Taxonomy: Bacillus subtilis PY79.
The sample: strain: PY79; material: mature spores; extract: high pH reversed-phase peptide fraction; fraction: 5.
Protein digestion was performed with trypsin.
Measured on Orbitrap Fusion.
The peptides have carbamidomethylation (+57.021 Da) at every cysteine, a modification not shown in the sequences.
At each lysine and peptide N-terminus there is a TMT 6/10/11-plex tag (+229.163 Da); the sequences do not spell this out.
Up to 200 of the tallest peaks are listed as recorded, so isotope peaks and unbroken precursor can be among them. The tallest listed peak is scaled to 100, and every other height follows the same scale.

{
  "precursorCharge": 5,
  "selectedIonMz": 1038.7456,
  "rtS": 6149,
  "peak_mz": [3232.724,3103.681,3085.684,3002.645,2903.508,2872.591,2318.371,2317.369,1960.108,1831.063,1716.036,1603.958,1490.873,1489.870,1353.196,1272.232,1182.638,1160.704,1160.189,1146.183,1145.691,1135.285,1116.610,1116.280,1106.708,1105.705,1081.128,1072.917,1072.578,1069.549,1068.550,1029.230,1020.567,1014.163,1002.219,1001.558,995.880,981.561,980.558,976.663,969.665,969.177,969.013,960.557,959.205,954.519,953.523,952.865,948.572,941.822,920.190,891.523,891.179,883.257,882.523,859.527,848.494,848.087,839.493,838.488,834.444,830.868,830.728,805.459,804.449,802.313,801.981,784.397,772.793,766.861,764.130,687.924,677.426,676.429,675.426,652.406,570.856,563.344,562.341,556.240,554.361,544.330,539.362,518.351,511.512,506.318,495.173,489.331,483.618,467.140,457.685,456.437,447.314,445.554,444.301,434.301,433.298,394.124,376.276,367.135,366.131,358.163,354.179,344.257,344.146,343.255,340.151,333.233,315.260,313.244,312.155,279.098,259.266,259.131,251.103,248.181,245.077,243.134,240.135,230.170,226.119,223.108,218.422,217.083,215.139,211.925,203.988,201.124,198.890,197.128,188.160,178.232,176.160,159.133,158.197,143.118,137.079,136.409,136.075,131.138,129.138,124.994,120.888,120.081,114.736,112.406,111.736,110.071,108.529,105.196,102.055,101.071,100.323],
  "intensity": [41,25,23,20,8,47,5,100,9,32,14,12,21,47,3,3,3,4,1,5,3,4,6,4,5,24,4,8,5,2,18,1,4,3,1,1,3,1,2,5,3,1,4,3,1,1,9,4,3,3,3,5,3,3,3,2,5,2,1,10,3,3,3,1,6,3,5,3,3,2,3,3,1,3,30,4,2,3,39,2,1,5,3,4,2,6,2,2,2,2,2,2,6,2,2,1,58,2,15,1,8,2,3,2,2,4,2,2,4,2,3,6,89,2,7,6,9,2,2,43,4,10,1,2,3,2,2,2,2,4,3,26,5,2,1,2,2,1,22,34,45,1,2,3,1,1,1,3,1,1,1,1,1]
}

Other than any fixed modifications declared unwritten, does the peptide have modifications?
No reportable modification.

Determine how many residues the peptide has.
The peptide is 37 residues long.

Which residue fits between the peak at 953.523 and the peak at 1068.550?
Observed 115.027, residue mass 115.027, matched to aspartate (D).

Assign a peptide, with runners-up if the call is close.
LYLKEPTADLLDEKPQQSDETELGISYDEIDDYLEGK
Confidence: 99%
Not ruled out: none

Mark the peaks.
immonium Q 101.07; immonium E 102.06; reporter 129.14; reporter 131.14; immonium Y 136.08; immonium Y M+1 137.08; internal IS 201.12; internal EL-CO 215.14; internal DE-CO 217.08; internal SY-CO 223.11; internal PQ 226.12; whole tag 230.17; internal EL 243.13; internal DE 245.08; internal SY 251.10; internal YD 279.10; a1+ 315.26; internal LDE-H2O 340.15; b1+ 343.26; internal IDD 344.15; b1+ M+1 344.26; internal PQQ 354.18; internal LDE 358.16; internal SYD 366.13; internal SYD M+1 367.14; y1+ 376.28; internal DDY 394.12; y2+ 433.30; y2+ M+1 434.30; internal SYDE 495.17; b2+ 506.32; y3-H2O+ 544.33; internal PQQSD 556.24; y3+ 562.34; y3+ M+1 563.34; b7++ 652.41; y4+ 675.43; y4+ M+1 676.43; b8++ 687.92; b10++ 801.98; y5+ 838.49; y5+ M+1 839.49; y6+ 953.52; y6+ M+1 954.52; b4+ 976.66; b13++ 980.56; y7+ 1068.55; y7+ M+1 1069.55; b5+ 1105.71; b5+ M+1 1106.71; b9+ 1489.87; b9+ M+1 1490.87; b11+ 1716.04; b12+ 1831.06; b13+ 1960.11; b14+ 2317.37; b14+ M+1 2318.37; b19+ 2872.59; b21-NH3+ 3085.68

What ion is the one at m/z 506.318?
m/z 506.318 = b2+; the first 2 residues (LY), charge 1+.

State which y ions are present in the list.
y1, y2, y3, y4, y5, y6 and y7.